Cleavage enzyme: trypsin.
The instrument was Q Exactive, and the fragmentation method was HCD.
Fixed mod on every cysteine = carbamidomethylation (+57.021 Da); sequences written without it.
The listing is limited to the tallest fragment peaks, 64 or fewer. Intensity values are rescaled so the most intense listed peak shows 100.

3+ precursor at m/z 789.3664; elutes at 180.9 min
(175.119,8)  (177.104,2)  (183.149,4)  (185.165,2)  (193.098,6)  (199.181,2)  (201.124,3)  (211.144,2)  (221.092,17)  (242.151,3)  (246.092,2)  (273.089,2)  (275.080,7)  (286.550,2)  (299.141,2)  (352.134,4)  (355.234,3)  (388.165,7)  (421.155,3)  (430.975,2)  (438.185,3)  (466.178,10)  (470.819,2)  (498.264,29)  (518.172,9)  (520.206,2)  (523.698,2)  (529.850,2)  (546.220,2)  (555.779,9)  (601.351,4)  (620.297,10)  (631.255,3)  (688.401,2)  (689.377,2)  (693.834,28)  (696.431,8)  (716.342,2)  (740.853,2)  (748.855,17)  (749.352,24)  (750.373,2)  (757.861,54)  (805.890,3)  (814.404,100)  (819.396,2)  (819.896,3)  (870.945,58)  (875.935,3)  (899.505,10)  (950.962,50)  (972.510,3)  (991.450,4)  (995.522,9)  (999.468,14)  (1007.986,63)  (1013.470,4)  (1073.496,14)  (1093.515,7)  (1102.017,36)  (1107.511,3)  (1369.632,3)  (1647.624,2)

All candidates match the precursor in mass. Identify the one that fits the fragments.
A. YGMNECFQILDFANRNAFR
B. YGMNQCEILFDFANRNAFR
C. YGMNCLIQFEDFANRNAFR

Candidate C.

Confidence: 99%
Fragment matches:
814.404 y(13) 2+
1007.986 y(16) 2+
870.945 y(14) 2+
757.861 y(12) 2+
950.962 y(15) 2+
1102.017 y(18) 2+
498.264 y(8) 2+
693.834 y(11) 2+
749.352 y(12)-NH3 2+
221.092 b(2)
748.855 y(12)-H2O 2+
1073.496 y(17) 2+
999.468 y(16)-NH3 2+
466.178 b(4)
620.297 y(10) 2+
555.779 y(9) 2+
995.522 y(8)
175.119 y(1)
388.165 NCL internal
1093.515 y(9)-NH3
275.080 NC internal
193.098 a(2)
352.134 b(3)
1369.632 y(11)-NH3
242.151 IQ internal
805.890 y(13)-NH3 2+
438.185 a(4)
355.234 LIQ internal
246.092 MN internal
520.206 QFED internal